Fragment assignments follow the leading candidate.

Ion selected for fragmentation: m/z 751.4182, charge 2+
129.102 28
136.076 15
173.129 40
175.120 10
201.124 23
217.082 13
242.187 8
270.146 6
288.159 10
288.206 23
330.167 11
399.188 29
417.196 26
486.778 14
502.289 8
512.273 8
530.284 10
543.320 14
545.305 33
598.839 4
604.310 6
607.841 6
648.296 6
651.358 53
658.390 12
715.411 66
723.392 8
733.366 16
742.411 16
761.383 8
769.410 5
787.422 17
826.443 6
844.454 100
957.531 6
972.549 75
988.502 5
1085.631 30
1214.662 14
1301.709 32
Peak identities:
  175.12 y1 +R
  288.21 y2 +L
  545.31 y5 +GAE
  715.41 y7 +GI
  972.55 y9 +KE
  486.78 y9^2
  1085.63 y10 +L
  543.32 y10^2
  607.84 y11^2 +E
  1301.71 y12 +S
  651.36 y12^2
  201.12 b2 +SI
  288.16 b3 +S
  417.20 b4 +E
  530.28 b5 +L
  787.42 b7 +KE
  957.53 b9 +GI
  598.84 y11-H2O^2
  270.15 b3-H2O
  399.19 b4-H2O
  512.27 b5-H2O
  769.41 b7-H2O
  173.13 a2
  502.29 a5
  742.41 p-H2O^2
  217.08 internal SE
  242.19 internal LK
  330.17 internal ISE
Suggested sequence: SISELKEGIGAELR
Conf.: 99%
Monoisotopic mass: 1500.8148 Da; Matched intensity: 73%; Bond coverage: 8 of 13; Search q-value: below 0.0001; Protein: Replication factor A1 (MMP0122, Q6M0Z6); Residues: 151-164; Protein's organism: Methanococcus maripaludis; Measured neutral mass: 1500.822 Da

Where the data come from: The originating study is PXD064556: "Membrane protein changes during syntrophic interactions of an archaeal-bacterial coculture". The study's record names Nitratidesulfovibrio vulgaris str. Hildenborough and Methanococcus maripaludis S2. The sample: treatment: monoculture; material: whole cells; medium: CCMA medium, anaerobic, 37 °C; time: stationary phase. The sample was digested using trypsin. Acquisition details: instrument Orbitrap Exploris 480, fragmentation HCD.